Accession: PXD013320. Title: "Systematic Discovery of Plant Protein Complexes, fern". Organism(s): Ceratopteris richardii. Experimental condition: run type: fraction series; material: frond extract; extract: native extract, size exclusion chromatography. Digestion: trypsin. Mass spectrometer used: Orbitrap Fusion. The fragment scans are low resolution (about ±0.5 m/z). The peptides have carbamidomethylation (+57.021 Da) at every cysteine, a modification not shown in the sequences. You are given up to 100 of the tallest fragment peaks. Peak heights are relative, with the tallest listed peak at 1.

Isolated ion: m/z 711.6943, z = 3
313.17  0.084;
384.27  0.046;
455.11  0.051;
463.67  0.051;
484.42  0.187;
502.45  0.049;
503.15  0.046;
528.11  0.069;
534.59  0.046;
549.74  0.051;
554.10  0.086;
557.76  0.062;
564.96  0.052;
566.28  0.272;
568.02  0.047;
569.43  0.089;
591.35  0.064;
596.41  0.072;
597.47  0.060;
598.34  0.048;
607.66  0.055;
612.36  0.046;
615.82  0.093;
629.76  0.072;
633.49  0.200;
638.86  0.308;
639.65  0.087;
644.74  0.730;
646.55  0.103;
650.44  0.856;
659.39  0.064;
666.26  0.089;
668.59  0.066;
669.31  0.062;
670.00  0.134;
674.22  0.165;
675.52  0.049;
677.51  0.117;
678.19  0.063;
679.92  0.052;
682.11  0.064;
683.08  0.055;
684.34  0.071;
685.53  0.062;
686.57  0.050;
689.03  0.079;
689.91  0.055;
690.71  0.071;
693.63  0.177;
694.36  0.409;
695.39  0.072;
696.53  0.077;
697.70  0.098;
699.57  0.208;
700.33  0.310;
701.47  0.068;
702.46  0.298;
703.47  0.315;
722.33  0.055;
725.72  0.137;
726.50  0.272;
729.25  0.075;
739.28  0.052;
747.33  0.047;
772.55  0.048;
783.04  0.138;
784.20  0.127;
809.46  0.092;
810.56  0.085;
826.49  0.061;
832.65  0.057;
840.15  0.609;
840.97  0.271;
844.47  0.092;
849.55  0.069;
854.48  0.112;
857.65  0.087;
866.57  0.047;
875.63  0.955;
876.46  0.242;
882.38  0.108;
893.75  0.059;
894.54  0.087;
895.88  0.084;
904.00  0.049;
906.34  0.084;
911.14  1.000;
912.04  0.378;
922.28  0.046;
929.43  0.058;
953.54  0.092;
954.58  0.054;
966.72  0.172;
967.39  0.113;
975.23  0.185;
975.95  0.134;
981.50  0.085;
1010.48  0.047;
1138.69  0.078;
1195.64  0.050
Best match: LAQAANNNSDILDHLQGNPK (confident, 99%)
Modifications: none
Chemical formula: C89H145N29O32
Precursor error: +0.0 ppm
Explained intensity: 33%
Backbone bonds with an ion: 8 of 19
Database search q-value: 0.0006
Observed mass: 2132.061 Da
Residues the ladder does not order: N8-D10, I11-K20
Peak assignments:
568.02 → y(10) 2+
725.72 → y(13) 2+
484.42 → y(13) 3+
783.04 → y(14) 2+
840.15 → y(15) 2+
875.63 → y(16) 2+
911.14 → y(17) 2+
975.23 → y(18) 2+
650.44 → y(18) 3+
1010.48 → y(19) 2+
674.22 → y(19) 3+
313.17 → b(3)
384.27 → b(4)
569.43 → b(6)
666.26 → b(7)-NH3